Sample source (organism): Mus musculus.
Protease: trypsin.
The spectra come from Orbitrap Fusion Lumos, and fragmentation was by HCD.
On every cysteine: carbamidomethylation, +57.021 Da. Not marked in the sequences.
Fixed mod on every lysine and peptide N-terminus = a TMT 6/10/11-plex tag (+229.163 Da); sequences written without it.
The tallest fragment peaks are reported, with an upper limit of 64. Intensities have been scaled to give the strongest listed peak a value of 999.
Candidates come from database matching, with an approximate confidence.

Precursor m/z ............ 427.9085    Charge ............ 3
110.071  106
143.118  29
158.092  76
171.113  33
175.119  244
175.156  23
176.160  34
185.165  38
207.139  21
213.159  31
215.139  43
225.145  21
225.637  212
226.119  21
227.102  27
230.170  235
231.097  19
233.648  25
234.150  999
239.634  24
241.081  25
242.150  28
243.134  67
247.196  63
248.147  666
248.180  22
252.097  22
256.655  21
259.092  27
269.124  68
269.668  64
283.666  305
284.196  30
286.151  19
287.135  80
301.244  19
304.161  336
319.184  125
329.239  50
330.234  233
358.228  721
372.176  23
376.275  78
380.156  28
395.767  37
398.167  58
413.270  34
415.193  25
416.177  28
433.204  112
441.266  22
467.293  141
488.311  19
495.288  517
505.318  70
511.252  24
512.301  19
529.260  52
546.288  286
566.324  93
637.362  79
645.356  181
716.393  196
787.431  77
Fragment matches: y1 (175.119), y2 (304.161), y3 (433.204), y4 (546.288), y5 (645.356), y6 (716.393), y7 (787.431), b1 (358.228), b2 (495.288), b2^2 (248.147), b3 (566.324), b3^2 (283.666), b4 (637.362), b4^2 (319.184), y1-NH3 (158.092), y2-H2O (286.151), y2-NH3 (287.135), y3-H2O (415.193), y3-NH3 (416.177), y4-NH3 (529.260), b2-NH3^2 (239.634), a1 (330.234), a2 (467.293), internal AV-CO (143.118), internal AV (171.113), internal VL-CO (185.165), internal VL (213.159), internal LE-CO (215.139), internal EE-CO (231.097), internal EE-H2O (241.081), internal AAV (242.150), internal LE (243.134), internal EE (259.092), internal AVL (284.196), internal LEE (372.176), Imm-H (110.071), tag ion (230.170)
Possible peptides:
- QHAAVLEER (very strong)
Mods: only the fixed ones | Molecular formula: C52[13C]4H93N16[15N]O17 | Calculated mass: 1280.7040 Da | Mass error: -0.2 ppm | Share of listed intensity explained: 72% | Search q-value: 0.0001 | Taxon: Mus musculus | Order taken from the database: none